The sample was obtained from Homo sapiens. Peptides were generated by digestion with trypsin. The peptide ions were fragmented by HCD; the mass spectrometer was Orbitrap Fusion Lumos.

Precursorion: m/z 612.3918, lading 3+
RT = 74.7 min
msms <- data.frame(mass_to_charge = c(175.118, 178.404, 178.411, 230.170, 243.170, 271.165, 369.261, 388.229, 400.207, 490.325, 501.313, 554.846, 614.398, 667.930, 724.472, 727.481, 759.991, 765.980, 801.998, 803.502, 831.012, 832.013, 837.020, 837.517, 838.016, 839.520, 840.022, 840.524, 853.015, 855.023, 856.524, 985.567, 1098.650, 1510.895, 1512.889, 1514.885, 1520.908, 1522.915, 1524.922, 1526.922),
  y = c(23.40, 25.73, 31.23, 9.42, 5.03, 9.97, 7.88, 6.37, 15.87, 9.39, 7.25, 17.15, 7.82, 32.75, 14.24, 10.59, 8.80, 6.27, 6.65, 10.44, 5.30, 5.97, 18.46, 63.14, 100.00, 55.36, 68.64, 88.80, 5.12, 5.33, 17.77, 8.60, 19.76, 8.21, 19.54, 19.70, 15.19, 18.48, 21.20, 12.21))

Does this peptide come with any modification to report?
Yes, the peptide bears a TMTpro tag on the N-terminus and a TMTpro tag on K1.

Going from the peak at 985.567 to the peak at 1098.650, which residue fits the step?
The step is 113.083; leucine or isoleucine (L/I) has residue mass 113.084 and matches it.

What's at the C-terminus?
R, arginine.

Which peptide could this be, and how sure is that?
[+304.2071]-K[+304.2071]LEELLLAAAR 99%

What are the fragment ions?
175.118 -> y(1), 388.229 -> y(4), 501.313 -> y(5), 614.398 -> y(6), 727.481 -> y(7), 856.524 -> y(8), 985.567 -> y(9), 1098.650 -> y(10), 369.261 -> b(1)^2+, 490.325 -> b(3)^2+, 554.846 -> b(4)^2+, 667.930 -> b(6)^2+, 724.472 -> b(7)^2+, 759.991 -> b(8)^2+

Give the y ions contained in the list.
y1, y4, y5, y6, y7, y8, y9 and y10.

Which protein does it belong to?
Oxysterol-binding protein-related protein 1 (OSBPL1A, Q9BXW6), residues 140 to 150.